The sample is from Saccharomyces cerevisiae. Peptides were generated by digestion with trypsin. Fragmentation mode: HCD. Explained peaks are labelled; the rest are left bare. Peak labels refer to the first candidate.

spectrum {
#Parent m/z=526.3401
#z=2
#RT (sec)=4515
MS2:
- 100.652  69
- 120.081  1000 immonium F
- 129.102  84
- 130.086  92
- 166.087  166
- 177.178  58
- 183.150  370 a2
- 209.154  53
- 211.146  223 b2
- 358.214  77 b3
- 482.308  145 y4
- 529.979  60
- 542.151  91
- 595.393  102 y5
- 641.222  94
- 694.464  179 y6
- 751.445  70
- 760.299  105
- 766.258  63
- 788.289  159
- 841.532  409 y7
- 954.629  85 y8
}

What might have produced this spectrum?
PIFVLPLPR
Match probability: 99%

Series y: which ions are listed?
y4, y5, y6, y7 and y8.